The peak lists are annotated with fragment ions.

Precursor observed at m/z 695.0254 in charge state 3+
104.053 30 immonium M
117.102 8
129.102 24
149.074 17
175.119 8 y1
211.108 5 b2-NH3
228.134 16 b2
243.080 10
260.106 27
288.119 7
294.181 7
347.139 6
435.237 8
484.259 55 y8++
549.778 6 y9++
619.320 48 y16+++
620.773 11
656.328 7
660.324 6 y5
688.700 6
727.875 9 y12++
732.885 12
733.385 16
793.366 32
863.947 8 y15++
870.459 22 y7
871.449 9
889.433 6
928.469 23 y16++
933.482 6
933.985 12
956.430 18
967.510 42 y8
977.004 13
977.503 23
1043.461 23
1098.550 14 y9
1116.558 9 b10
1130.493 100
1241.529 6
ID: VQESGKPMKMPPLNAYHR
How sure: 90%
Not ruled out: nothing close
Mods: none; Elemental formula: C91H147N27O25S2; Calculated monoisotopic mass: 2082.0503 Da; Cleavages seen: 8 of 17; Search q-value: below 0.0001; Protein: KH domain-containing protein (CXT95_09190, A0A2N8HZ16); Residues: 100-117

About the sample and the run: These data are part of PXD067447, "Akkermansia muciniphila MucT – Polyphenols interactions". Origin (species): Akkermansia muciniphila ATCC BAA-835. The proteins underwent trypsin digestion. The instrument in this experiment was Orbitrap Exploris 480; ions were fragmented by HCD.